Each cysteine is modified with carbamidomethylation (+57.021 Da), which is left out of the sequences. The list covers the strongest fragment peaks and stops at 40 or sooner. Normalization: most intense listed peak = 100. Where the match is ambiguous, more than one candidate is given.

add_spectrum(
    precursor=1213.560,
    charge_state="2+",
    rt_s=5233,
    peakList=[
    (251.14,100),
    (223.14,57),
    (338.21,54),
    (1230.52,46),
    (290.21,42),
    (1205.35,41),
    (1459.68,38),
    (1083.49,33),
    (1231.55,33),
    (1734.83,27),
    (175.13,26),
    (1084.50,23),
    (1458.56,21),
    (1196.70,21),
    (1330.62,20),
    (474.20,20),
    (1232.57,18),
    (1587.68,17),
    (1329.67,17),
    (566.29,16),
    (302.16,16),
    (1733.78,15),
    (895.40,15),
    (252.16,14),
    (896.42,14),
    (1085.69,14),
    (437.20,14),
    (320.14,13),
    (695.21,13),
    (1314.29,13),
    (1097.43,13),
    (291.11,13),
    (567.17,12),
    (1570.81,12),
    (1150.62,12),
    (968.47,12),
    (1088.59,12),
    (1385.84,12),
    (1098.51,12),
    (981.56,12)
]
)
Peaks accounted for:
  175.13 y1 +R
  290.21 y2 +D
  437.20 y3 +F
  566.29 y4 +E
  695.21 y5 +E
  895.40 y7 +SI
  1083.49 y9 +GM
  1230.52 y10 +F
  1329.67 y11 +V
  1458.56 y12 +E
  1733.78 y14 +FQ
  1088.59 y18(2+)
  251.14 b2 +HL
  338.21 b3 +S
  968.47 b8
  1097.43 b9 +E
  1196.70 b10 +V
  320.14 b3-H2O
  223.14 a2
  1084.50 y9 13C
  1098.51 b9 13C
  1231.55 y10 13C
Candidates:
- HLSPEEFQEVFGMSIEEFDR: 90%
PTMs: none; Chemical formula: C108H156N26O36S; Calculated monoisotopic mass: 2425.0896 Da; Intensity explained: 65%; Bond coverage: 13 of 19; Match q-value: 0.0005; From protein: Actin-binding LIM protein 2 (ABLIM2, Q6H8Q1); Organism: Homo sapiens

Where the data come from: organism=Homo sapiens. Sample conditions: material: skeletal muscle biopsy; clinical group: healthy (no neuromuscular disorder); extract: whole tissue protein lysate, tryptic digest. Peptides were generated by digestion with trypsin. MS instrument: Orbitrap Fusion Lumos | fragmentation: HCD. Fragment masses are of low resolution, good to about 0.5 m/z.